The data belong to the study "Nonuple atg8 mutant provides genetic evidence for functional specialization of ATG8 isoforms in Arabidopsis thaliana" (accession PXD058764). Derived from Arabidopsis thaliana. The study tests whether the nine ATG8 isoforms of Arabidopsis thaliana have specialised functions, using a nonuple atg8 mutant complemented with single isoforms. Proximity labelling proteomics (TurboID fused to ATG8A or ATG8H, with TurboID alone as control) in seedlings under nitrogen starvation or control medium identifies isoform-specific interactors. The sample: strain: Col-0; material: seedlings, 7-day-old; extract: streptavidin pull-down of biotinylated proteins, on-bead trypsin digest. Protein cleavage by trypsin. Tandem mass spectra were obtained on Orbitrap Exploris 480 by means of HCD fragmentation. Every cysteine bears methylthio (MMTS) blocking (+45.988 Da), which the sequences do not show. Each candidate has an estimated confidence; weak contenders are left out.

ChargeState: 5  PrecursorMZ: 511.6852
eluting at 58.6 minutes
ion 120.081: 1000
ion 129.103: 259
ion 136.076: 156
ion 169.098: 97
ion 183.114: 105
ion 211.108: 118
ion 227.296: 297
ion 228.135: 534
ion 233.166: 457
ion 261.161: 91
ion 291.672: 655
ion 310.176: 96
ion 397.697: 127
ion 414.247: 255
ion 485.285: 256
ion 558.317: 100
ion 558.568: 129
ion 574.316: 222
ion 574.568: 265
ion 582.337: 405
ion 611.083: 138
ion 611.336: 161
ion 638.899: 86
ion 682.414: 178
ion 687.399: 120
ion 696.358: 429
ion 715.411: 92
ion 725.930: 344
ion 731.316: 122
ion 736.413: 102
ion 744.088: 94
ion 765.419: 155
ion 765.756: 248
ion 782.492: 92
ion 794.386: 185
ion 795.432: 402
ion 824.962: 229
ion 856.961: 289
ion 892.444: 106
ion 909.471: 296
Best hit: LFSM(ox)DRPAGLSSSLRPLKPAAAPR 0.90
Mods: oxidation on M4; Molecular formula: C112H188N34O32S; Theoretical neutral mass: 2553.3850 Da; Error: +1.8 ppm; Bond coverage: 9 of 23; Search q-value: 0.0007; Precursor neutral mass: 2553.390 Da
Ions assigned:
ion 120.081: 1000 "F immonium"
ion 129.103: 259 "?"
ion 136.076: 156 "?"
ion 169.098: 97 "internal PA"
ion 183.114: 105 "?"
ion 211.108: 118 "?"
ion 227.296: 297 "?"
ion 228.135: 534 "?"
ion 233.166: 457 "a2+"
ion 261.161: 91 "b2+"
ion 291.672: 655 "y6++"
ion 310.176: 96 "?"
ion 397.697: 127 "?"
ion 414.247: 255 "y4+"
ion 485.285: 256 "y5+"
ion 558.317: 100 "?"
ion 558.568: 129 "?"
ion 574.316: 222 "?"
ion 574.568: 265 "?"
ion 582.337: 405 "y6+"
ion 611.083: 138 "?"
ion 611.336: 161 "?"
ion 638.899: 86 "y12++"
ion 682.414: 178 "y13++"
ion 687.399: 120 "y20+++"
ion 696.358: 429 "?"
ion 715.411: 92 "?"
ion 725.930: 344 "y14++"
ion 731.316: 122 "?"
ion 736.413: 102 "y21+++"
ion 744.088: 94 "?"
ion 765.419: 155 "y22+++"
ion 765.756: 248 "y22+++ isotope"
ion 782.492: 92 "?"
ion 794.386: 185 "?"
ion 795.432: 402 "?"
ion 824.962: 229 "?"
ion 856.961: 289 "?"
ion 892.444: 106 "?"
ion 909.471: 296 "?"